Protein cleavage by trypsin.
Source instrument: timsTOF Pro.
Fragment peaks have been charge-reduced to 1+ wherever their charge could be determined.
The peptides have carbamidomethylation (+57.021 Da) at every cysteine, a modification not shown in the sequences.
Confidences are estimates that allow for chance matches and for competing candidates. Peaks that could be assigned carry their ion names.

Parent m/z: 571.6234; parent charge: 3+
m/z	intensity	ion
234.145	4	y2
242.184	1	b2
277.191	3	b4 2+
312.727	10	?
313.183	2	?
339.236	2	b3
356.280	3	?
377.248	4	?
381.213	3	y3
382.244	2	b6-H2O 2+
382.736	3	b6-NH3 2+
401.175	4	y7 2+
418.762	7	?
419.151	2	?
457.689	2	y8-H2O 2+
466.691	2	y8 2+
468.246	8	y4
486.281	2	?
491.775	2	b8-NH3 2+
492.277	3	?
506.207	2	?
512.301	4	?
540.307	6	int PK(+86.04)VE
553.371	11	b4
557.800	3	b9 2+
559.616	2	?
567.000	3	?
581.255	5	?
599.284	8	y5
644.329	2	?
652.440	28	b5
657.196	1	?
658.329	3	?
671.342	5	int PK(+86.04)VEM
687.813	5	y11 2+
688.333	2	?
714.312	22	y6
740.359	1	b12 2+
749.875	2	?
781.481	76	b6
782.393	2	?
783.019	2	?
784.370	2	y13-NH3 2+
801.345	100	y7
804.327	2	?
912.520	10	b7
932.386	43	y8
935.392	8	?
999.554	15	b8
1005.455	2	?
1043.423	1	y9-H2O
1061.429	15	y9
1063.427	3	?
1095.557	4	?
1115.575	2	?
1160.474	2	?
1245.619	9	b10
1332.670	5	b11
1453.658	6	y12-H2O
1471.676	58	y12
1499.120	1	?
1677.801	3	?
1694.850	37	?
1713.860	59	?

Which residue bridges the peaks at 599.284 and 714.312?
The observed gap, 115.028, agrees with the residue mass of aspartate (D), 115.027.

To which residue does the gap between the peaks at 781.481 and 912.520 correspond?
The gap is 131.039, which matches methionine (M), residue mass 131.040.

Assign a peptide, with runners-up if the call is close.
KIPK(+86.04)VEMSDMSFSK (0.90)

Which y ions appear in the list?
y2, y3, y4, y5, y6, y7, y8, y9, y11 and y12.

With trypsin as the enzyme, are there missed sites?
1 found, after K1.

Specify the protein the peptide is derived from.
Beta-2-microglobulin (B2m, P01887), residues 65 to 78.